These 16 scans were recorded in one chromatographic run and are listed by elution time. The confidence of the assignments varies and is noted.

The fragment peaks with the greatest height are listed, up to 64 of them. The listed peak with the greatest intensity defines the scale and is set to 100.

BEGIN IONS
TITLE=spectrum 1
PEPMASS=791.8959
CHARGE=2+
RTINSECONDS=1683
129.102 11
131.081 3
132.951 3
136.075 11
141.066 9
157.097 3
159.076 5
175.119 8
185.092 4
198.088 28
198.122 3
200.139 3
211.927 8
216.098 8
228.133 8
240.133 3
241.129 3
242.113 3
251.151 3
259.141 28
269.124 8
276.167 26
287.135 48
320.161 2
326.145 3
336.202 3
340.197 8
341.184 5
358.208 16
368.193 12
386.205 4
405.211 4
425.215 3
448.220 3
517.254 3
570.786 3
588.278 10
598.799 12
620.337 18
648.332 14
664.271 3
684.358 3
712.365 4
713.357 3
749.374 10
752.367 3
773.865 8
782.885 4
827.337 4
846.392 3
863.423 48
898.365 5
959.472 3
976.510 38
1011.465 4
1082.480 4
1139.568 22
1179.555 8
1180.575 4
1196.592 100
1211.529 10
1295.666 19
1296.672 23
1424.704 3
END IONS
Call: GTGAVGYINESKETR via the M+1 peak (very high, 99%)
Elemental formula: C66H108N20O25; Protein: Phage-related cell wall hydrolase (Endolysin) (CD630_18980, Q187L1); Neutral mass: 1581.777 Da (M+1 peak); Stretches of unproven order: G1-T2, S11-K12
Identified fragments:
- 175.119: y1
- 276.167: y2
- 405.211: y3
- 620.337: y5
- 749.374: y6
- 863.423: y7
- 976.510: y8
- 1139.568: y9
- 1196.592: y10
- 598.799: y10^2
- 1295.666: y11
- 648.332: y11^2
- 712.365: y13^2
- 159.076: b2
- 216.098: b3
- 287.135: b4
- 386.205: b5
- 259.141: y2-17
- 846.392: y7-17
- 959.472: y8-17
- 1179.555: y10-17
- 141.066: b2-18
- 198.088: b3-18
- 269.124: b4-18
- 368.193: b5-18
- 425.215: b6-18
- 588.278: b7-18
- 131.081: a2
- 358.208: a5
- 782.885: precursor-17^2
- 129.102: internal-VG-28
- 157.097: internal-VG
- 200.139: internal-IN-28
- 228.133: internal-IN
- 320.161: internal-VGY
- 448.220: internal-GYIN
- 136.075: imm Y
- 1296.672: y11 iso1

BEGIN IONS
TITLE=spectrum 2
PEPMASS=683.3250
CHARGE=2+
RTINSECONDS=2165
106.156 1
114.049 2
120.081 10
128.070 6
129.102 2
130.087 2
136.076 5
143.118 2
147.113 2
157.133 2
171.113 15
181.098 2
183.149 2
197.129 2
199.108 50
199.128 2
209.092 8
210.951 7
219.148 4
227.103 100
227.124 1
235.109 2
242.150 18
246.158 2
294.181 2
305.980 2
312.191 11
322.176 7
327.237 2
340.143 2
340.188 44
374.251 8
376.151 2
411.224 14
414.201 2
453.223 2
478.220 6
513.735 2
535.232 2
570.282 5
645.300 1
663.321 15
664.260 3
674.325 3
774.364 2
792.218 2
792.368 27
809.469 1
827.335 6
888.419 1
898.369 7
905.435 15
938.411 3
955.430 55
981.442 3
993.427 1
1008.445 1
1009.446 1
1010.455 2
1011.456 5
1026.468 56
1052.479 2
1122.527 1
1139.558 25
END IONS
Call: (+26.02)-EALAYEC(+57.02)EARK (high, 85%)
Protein: Uncharacterized protein (CD630_15810, Q186D6); Neutral mass: 1364.635 Da; Stretches of unproven order: E1-A2, C7-E8, A9-R10
Identified fragments:
- 147.113: y1
- 374.251: y3
- 663.321: y5
- 792.368: y6
- 955.430: y7
- 478.220: y7^2
- 1026.468: y8
- 513.735: y8^2
- 1139.558: y9
- 570.282: y9^2
- 227.103: b2
- 340.188: b3
- 411.224: b4
- 129.102: y1-18
- 130.087: y1-17
- 774.364: y6-18
- 938.411: y7-17
- 1009.446: y8-17
- 1122.527: y9-17
- 209.092: b2-18
- 322.176: b3-18
- 128.070: a1
- 199.108: a2
- 312.191: a3
- 674.325: precursor-18^2
- 235.109: internal-AY
- 136.076: imm Y
- 1010.455: y8-17 iso1

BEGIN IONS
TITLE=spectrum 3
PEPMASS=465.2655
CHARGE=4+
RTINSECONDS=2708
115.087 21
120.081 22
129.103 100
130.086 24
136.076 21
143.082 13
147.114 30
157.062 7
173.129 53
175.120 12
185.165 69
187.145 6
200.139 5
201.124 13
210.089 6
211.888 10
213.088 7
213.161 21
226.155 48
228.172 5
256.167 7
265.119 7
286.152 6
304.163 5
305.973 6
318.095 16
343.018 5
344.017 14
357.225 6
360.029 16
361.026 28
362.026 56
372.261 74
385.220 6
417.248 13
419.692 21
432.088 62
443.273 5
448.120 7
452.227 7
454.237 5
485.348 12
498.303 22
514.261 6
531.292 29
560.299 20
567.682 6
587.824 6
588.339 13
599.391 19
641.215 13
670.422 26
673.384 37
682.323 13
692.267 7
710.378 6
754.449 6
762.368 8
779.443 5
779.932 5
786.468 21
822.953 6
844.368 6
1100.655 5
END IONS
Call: VLSDDVKESTLANIPKK via the M+1 peak (very high, 99%)
Elemental formula: C81H141N21O28; Protein: 3-oxoacyl-[acyl-carrier-protein] reductase (fabG, Q18B45); Neutral mass: 1857.033 Da (M+1 peak); Stretches of unproven order: V1-L2, V6-L11, P15-K16
Identified fragments:
- 147.114: y1
- 372.261: y3
- 485.348: y4
- 599.391: y5
- 670.422: y6
- 443.273: y12^3
- 779.443: y14^2
- 822.953: y15^2
- 213.161: b2
- 129.103: y1-18
- 130.086: y1-17
- 185.165: a2
- 318.095: internal-SDD

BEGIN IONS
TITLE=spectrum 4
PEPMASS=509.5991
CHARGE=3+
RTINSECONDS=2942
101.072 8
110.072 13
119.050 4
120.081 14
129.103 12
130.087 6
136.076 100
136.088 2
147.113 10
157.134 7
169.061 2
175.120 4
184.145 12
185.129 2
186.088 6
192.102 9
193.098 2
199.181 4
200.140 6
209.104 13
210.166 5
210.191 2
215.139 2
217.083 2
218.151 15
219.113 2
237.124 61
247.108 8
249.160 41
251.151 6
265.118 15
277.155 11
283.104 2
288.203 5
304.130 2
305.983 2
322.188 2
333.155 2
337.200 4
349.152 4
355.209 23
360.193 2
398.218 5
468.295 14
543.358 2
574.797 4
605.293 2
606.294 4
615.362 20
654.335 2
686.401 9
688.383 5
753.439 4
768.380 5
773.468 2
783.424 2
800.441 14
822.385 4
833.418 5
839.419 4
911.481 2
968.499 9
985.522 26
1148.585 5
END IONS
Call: IYTYGQNAFLHAK via the M+1 peak (very high, 99%)
Elemental formula: C72H104N18O19; Protein: Cardiolipin synthase (cls1, Q180Q2); Neutral mass: 1525.775 Da (M+1 peak); Stretches of unproven order: I1-Y2, G5-Q6
Identified fragments:
- 147.113: y1
- 218.151: y2
- 355.209: y3
- 468.295: y4
- 615.362: y5
- 686.401: y6
- 800.441: y7
- 985.522: y9
- 1148.585: y10
- 574.797: y10^2
- 277.155: b2
- 129.103: y1-18
- 130.087: y1-17
- 200.140: y2-18
- 337.200: y3-18
- 911.481: y8-17
- 968.499: y9-17
- 360.193: b3-18
- 822.385: b7-18
- 249.160: a2
- 186.088: internal-GQ
- 209.104: internal-HA
- 219.113: internal-AF
- 237.124: internal-YT-28
- 247.108: internal-YT-18
- 251.151: internal-LH
- 265.118: internal-YT
- 322.188: internal-LHA
- 333.155: internal-NAF
- 349.152: internal-YGQ
- 398.218: internal-FLH
- 101.072: imm Q
- 110.072: imm H
- 120.081: imm F
- 136.076: imm Y

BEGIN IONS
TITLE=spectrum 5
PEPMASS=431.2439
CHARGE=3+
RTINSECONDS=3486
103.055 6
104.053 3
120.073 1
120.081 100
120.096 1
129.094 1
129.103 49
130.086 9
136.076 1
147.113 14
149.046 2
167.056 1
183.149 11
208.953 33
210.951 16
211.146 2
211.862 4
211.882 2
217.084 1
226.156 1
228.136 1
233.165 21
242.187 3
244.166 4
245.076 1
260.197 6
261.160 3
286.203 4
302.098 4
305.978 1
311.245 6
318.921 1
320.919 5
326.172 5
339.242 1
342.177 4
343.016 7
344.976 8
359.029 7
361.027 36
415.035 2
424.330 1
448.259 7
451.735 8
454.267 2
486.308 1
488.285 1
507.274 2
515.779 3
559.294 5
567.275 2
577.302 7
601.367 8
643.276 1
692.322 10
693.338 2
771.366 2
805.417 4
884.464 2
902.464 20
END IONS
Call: FLKPIDEGMLK via the M+1 peak (very high, 99%)
Elemental formula: C60H99N13O16S; Protein: 1-deoxy-D-xylulose-5-phosphate synthase (dxs, Q18B68); Neutral mass: 1290.710 Da (M+1 peak); Stretches of unproven order: F1-L2, G8-M9
Identified fragments:
- 147.113: y1
- 260.197: y2
- 448.259: y4
- 577.302: y5
- 692.322: y6
- 805.417: y7
- 902.464: y8
- 451.735: y8^2
- 515.779: y9^2
- 261.160: b2
- 486.308: b4
- 129.103: y1-18
- 130.086: y1-17
- 242.187: y2-18
- 559.294: y5-18
- 884.464: y8-18
- 507.274: y9-17^2
- 233.165: a2
- 183.149: internal-PI-28
- 211.146: internal-PI
- 226.156: internal-KP
- 245.076: internal-DE
- 302.098: internal-DEG
- 326.172: internal-PID
- 339.242: internal-LKP
- 454.267: internal-KPID
- 643.276: internal-PIDEGM
- 104.053: imm M
- 120.081: imm F

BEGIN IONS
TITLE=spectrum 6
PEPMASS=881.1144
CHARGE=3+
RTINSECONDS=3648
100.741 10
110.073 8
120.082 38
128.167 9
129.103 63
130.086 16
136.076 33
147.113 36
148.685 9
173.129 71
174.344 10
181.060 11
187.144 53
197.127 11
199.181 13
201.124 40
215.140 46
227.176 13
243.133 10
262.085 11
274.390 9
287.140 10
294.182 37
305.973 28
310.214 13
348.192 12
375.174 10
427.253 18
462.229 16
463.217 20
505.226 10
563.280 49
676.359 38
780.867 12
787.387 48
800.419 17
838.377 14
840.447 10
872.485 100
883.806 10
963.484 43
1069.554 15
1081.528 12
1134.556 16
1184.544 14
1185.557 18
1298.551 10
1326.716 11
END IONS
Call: TIVKNDEYLESTINM(+15.99)PVITNSNK via the M+2 peak (moderate, 70%); or TIVKNDEYLESTIN(+0.98)M(+15.99)PVITNSNK via the M+1 peak (very low, 15%)
Protein: Copper amine oxidase domain-containing protein (CD630_05430, Q188Y8); Neutral mass: 2640.321 Da (M+2 peak)
Identified fragments, assuming the first:
- 147.113: y1
- 348.192: y3
- 462.229: y4
- 563.280: y5
- 676.359: y6
- 872.485: y8
- 215.140: b2
- 800.419: b7
- 963.484: b8
- 129.103: y1-18
- 130.086: y1-17
- 197.127: b2-18
- 187.144: a2
- 243.133: internal-LE
- 262.085: internal-NM(+15.99)
- 310.214: internal-PVI
- 375.174: internal-INM(+15.99)
- 136.076: imm Y

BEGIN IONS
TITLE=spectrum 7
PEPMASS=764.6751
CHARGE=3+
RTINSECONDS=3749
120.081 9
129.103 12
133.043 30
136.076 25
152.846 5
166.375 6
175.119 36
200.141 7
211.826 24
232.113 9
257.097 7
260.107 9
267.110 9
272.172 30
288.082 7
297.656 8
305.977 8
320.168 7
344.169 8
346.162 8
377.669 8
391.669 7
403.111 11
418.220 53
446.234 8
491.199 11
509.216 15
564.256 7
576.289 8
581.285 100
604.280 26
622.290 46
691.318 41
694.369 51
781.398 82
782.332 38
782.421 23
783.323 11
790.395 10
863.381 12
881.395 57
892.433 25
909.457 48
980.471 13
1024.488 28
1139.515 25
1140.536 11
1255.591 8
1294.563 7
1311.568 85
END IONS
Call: EHQNIC(+57.02)VVGDDDQSIYGWR via the M+1 peak (very high, 99%)
Elemental formula: C97H143N29O34S; Protein: ATP-dependent DNA helicase PcrA (pcrA, Q18D66); Neutral mass: 2291.003 Da (M+1 peak); Stretches of unproven order: E1-H2, Q3-N4, G9-D10, G17-W18
Identified fragments:
- 175.119: y1
- 418.220: y3
- 581.285: y4
- 694.369: y5
- 781.398: y6
- 909.457: y7
- 1024.488: y8
- 1139.515: y9
- 1311.568: y11
- 267.110: b2
- 509.216: b4
- 622.290: b5
- 782.332: b6
- 391.669: b6^2
- 881.395: b7
- 980.471: b8
- 344.169: y2-17
- 564.256: y4-17
- 892.433: y7-17
- 446.234: y7-18^2
- 491.199: b4-18
- 604.280: b5-18
- 863.381: b7-18
- 232.113: internal-C(+57.02)V-28
- 260.107: internal-C(+57.02)V
- 288.082: internal-GDD
- 403.111: internal-GDDD
- 133.043: imm C(cam)
- 136.076: imm Y

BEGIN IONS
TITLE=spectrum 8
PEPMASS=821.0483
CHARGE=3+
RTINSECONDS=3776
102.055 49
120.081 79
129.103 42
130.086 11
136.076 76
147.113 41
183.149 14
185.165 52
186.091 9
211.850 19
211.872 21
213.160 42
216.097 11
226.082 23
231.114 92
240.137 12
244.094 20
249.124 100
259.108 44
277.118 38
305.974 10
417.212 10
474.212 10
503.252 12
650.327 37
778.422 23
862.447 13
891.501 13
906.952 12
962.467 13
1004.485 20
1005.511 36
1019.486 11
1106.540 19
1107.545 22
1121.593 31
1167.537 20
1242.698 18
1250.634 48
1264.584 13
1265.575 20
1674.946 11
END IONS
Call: EFENENSNFVETEIKFNNQK via the M+1 peak (moderate, 80%); or EFENENSN(+0.98)FVETEIKFNNQK (very low, 5%)
Protein: Uncharacterized protein (CD630_27160, Q183F1); Neutral mass: 2460.123 Da (M+1 peak)
Identified fragments, assuming the first:
- 147.113: y1
- 503.252: y4
- 650.327: y5
- 778.422: y6
- 891.501: y7
- 1121.593: y9
- 1250.634: y10
- 277.118: b2
- 129.103: y1-18
- 130.086: y1-17
- 962.467: y16-17^2
- 1019.486: y17-17^2
- 259.108: b2-18
- 102.055: a1
- 249.124: a2
- 216.097: internal-EN-28
- 226.082: internal-EN-18
- 244.094: internal-EN
- 120.081: imm F

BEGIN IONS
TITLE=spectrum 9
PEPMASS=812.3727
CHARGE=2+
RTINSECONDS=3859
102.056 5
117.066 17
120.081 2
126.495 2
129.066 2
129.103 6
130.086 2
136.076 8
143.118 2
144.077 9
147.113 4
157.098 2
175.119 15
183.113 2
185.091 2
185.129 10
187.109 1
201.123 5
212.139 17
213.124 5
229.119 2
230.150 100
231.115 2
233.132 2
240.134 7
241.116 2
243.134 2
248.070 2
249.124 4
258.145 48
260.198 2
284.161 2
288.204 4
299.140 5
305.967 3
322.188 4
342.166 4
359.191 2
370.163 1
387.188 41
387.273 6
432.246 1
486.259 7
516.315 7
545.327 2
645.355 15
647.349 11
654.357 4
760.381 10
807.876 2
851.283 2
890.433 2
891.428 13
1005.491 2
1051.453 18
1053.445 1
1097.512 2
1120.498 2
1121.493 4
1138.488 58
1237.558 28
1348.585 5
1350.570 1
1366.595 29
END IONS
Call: (+57.02)-SLEVSC(+57.02)MDEEVIR (moderate, 65%)
Neutral mass: 1622.731 Da
Identified fragments:
- 175.119: y1
- 288.204: y2
- 387.273: y3
- 516.315: y4
- 645.355: y5
- 760.381: y6
- 891.428: y7
- 1051.453: y8
- 1138.488: y9
- 1237.558: y10
- 1366.595: y11
- 258.145: b2
- 387.188: b3
- 486.259: b4
- 1348.585: y11-18
- 240.134: b2-18
- 117.066: a1
- 230.150: a2
- 359.191: a3
- 187.109: internal-VS
- 201.123: internal-EV-28
- 229.119: internal-EV
- 243.134: internal-LE
- 248.070: internal-SC(+57.02)
- 102.056: imm E

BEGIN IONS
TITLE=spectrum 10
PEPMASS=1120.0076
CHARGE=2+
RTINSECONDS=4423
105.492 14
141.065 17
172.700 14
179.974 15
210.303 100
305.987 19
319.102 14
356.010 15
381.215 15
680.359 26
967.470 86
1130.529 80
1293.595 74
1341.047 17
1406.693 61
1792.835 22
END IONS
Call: GTQC(+57.02)GTEVLYYGTEGLEYAK (high, 90%)
Elemental formula: C98H147N23O35S; Protein: N-acetylmuramoyl-L-alanine amidase (BN1095_330204, A0A031WIX5); Neutral mass: 2238.001 Da; Termini: one end was not made by the enzyme; Stretches of unproven order: G1-C4, G5-V8, G12-E14, G15-E17, Y18-K20
Identified fragments:
- 381.215: y3
- 680.359: y6
- 967.470: y9
- 1130.529: y10
- 1293.595: y11
- 1406.693: y12
- 1792.835: y16
- 141.065: b2-18

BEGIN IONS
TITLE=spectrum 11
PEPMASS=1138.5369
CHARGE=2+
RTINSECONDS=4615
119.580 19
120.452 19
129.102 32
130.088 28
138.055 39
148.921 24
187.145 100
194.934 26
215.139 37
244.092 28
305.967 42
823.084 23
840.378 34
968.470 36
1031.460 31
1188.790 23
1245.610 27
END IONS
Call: TLSEQDIEDYLKTNESFDK via the M+1 peak (low, 60%)
Neutral mass: 2275.059 Da (M+1 peak)
Identified fragments:
- 840.378: y7
- 968.470: y8
- 215.139: b2
- 1031.460: b9
- 129.102: y1-18
- 130.088: y1-17
- 187.145: a2
- 244.092: internal-QD

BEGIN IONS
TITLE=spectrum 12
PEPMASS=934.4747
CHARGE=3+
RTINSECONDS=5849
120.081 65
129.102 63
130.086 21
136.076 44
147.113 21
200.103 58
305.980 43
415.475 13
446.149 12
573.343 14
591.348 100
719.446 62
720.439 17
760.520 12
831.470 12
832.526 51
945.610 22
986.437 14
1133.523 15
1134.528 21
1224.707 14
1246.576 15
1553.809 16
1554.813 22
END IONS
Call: AQEDDKIEGFISGADDYIIKPFSIK via the M+2 peak (high, 90%)
Elemental formula: C127H195N29O42; Protein: Stage 0 sporulation protein A homolog (CD630_17820, Q186Z2); Neutral mass: 2800.402 Da (M+2 peak); Stretches of unproven order: A1-Q2, E3-G9, S12-Y17, P21-I24
Identified fragments:
- 147.113: y1
- 591.348: y5
- 719.446: y6
- 832.526: y7
- 945.610: y8
- 1553.809: y14
- 200.103: b2
- 986.437: b9
- 1133.523: b10
- 1246.576: b11
- 129.102: y1-18
- 130.086: y1-17
- 573.343: y5-18
- 120.081: imm F
- 136.076: imm Y
- 1134.528: b10 iso1
- 1554.813: y14 iso1

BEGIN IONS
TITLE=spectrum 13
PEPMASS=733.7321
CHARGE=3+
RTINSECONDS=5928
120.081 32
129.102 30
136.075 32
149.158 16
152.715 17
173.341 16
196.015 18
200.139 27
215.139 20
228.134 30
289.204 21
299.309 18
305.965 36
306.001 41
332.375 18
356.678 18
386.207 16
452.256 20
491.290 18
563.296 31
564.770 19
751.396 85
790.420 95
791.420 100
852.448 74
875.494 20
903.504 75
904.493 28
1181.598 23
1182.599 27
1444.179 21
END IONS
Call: RFTSALNILDTITPYSLGSK via the M+2 peak (high, 90%)
Elemental formula: C99H161N25O31; Protein: CRISPR-associated Cas3 family helicase (CD630_29780, Q184G8); Neutral mass: 2198.174 Da (M+2 peak); Stretches of unproven order: R1-A5, L6-N7, D10-I12, P14-Y15, S16-K20
Identified fragments:
- 491.290: y5
- 751.396: y7
- 852.448: y8
- 1181.598: y11
- 563.296: b5
- 790.420: b7
- 903.504: b8
- 452.256: b8^2
- 129.102: y1-18
- 200.139: internal-LN-28
- 215.139: internal-TI
- 228.134: internal-LN
- 120.081: imm F
- 136.075: imm Y
- 791.420: b7 iso1
- 1182.599: y11 iso1

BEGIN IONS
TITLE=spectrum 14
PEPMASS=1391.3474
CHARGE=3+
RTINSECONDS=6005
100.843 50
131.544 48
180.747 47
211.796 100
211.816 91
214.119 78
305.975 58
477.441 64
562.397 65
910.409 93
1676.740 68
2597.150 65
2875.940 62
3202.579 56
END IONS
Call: NVTGVAFSN(+0.98)GEVLDADMVIVATGVKPNADFLDGTGIEYDR via the M+1 peak (very low, 20%); or NVTGVAFSNGEVLDADMVIVATGVKPNADFLDGTGIEYDR via the M+2 peak (very low, 5%); or NVTGVAFSNGEVLDADMVIVATGVKPN(+0.98)ADFLDGTGIEYDR via the M+1 peak (very low, 5%)
Neutral mass: 4171.020 Da (M+1 peak)
Identified fragments, assuming the first:
- 910.409: y8
- 214.119: b2

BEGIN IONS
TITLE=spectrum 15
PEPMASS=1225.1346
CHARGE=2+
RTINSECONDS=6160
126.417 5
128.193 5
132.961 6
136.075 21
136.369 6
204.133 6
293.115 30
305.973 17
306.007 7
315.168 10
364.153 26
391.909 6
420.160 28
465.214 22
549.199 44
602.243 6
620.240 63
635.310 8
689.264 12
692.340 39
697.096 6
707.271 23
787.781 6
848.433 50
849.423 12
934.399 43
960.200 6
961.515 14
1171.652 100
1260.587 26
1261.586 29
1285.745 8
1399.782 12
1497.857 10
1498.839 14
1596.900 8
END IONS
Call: C(+57.02)IYEASQVVNIPIIGVGGITC(+57.02)GK via the M+1 peak (moderate, 75%); or C(+57.02)IYEASQVVN(+0.98)IPIIGVGGITC(+57.02)GK (very low, 15%)
Protein: Dihydroorotate dehydrogenase B (NAD(+)), catalytic subunit (pyrD2, Q181U4); Neutral mass: 2448.255 Da (M+1 peak)
Identified fragments, assuming the first:
- 204.133: y2
- 465.214: y4
- 635.310: y6
- 692.340: y7
- 848.433: y9
- 961.515: y10
- 1171.652: y12
- 1497.857: y15
- 1596.900: y16
- 934.399: b8-17
- 1260.587: b11-17
- 293.115: internal-YE
- 315.168: internal-SQV
- 364.153: internal-YEA
- 136.075: imm Y
- 1261.586: b11-17 iso1

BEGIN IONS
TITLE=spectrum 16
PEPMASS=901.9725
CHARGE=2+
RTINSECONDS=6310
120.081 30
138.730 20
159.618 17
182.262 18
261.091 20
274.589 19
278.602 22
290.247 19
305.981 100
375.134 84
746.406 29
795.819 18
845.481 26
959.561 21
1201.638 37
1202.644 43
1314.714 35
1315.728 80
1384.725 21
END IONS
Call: MENLLNEIVEEVITR via the M+1 peak (high, 90%)
Elemental formula: C77H132N20O27S; Protein: Phosphate propanoyltransferase (pduL, Q187N2); Neutral mass: 1801.930 Da (M+1 peak); Stretches of unproven order: M1-E2, N6-I8, E10-R15
Identified fragments:
- 746.406: y6
- 845.481: y7
- 1201.638: y10
- 1314.714: y11
- 261.091: b2
- 375.134: b3
- 1202.644: y10 iso1
- 1315.728: y11 iso1

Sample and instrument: Sample organism: Clostridioides difficile 630. Spore protein pellets in 8 M urea/100 mM NH4HCO3, sonicated, reduced (TCEP), alkylated (iodoacetamide), digested with Lys-C then trypsin, C18 desalted; nLC-1000 coupled to Q Exactive HF, DDA. The sample: strain: 630; material: spores; extract: total spore proteins, urea 8 M. Digest: trypsin. Mass spectrometer Q Exactive HF, fragmentation HCD.